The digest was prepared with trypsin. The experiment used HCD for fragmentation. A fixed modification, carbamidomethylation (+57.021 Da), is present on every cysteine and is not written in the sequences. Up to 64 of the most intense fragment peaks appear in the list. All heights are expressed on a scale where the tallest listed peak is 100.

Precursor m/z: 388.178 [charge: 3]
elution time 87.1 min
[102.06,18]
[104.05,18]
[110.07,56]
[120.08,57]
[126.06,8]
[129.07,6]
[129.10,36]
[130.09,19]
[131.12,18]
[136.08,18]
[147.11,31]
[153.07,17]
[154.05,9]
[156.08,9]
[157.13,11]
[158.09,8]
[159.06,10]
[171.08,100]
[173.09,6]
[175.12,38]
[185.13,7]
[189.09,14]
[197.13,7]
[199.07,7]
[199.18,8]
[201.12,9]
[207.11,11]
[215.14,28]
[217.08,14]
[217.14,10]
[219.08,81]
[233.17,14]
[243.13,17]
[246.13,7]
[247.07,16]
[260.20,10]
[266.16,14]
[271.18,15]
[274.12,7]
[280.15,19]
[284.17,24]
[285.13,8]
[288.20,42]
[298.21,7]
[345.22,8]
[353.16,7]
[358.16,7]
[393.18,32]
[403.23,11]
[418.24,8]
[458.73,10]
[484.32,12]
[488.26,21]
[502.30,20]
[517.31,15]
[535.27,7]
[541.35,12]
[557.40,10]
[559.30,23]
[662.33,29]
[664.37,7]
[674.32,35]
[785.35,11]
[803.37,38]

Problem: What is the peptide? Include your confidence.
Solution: DMIEDAGFHK (very high)

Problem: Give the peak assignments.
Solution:
219.08,a2+
120.08,imm. F
110.07,imm. H
803.37,y7+
129.10,y1-H2O+
674.32,y6+
393.18,y7-H2O++
147.11,y1+
215.14,internal IE-CO
284.17,y2+
559.30,y5+
488.26,y4+
130.09,y1-NH3+
280.15,y5++
102.06,imm. E
104.05,imm. M
243.13,internal IE
247.07,b2+
266.16,y2-H2O+
785.35,y7-H2O+
458.73,y8++
285.13,internal FH
358.16,internal IED
129.07,internal AG

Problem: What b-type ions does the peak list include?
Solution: b2.